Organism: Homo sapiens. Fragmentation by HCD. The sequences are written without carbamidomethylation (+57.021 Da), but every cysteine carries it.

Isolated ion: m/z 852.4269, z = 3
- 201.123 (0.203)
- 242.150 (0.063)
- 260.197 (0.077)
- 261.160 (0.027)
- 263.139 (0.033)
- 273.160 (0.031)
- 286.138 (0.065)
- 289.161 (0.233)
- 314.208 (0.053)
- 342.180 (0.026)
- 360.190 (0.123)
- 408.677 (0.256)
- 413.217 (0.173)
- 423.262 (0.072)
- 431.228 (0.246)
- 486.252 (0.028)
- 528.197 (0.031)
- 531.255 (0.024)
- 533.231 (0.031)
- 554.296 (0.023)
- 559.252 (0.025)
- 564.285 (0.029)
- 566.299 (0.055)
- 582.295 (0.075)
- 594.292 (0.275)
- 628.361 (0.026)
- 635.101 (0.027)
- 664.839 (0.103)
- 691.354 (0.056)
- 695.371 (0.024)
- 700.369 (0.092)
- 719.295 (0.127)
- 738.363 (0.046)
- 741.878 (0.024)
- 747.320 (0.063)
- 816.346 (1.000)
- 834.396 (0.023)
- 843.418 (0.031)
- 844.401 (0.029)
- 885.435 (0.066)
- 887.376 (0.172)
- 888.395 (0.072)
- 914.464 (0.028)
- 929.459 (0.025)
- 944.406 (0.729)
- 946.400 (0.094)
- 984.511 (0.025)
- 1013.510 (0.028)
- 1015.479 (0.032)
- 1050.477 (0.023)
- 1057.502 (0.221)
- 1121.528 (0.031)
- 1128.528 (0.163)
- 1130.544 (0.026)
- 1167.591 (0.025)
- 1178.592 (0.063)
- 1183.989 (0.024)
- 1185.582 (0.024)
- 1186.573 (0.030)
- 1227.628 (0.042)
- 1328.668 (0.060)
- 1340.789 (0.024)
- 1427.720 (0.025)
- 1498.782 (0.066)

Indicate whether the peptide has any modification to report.
No modification to report.

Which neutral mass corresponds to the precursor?
It is 2554.259 Da, since (m/z − 1.00728) × 3 gives that value.

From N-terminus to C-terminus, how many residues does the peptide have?
Length: 25 residues.

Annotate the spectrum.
[(289.161, "y2"), (533.231, "y4"), (719.295, "y6"), (816.346, "y7"), (408.677, "y7(2+)"), (887.376, "y8"), (944.406, "y9"), (1057.502, "y10"), (1128.528, "y11"), (1121.528, "y22(2+)"), (201.123, "b2"), (314.208, "b3"), (486.252, "b5"), (1328.668, "b13"), (664.839, "b13(2+)"), (1427.720, "b14"), (1498.782, "b15"), (242.150, "int(AIG)"), (286.138, "int(LGD)")]

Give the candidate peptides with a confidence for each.
TVLGDVNGDKLTDVAIGAPGEEDNR
How sure: 0.99
Other contenders: nothing close

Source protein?
Integrin alpha-M (ITGAM, P11215), residues 525 to 549.

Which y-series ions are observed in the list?
y2, y4, y6, y7, y8, y9, y10, y11 and y22.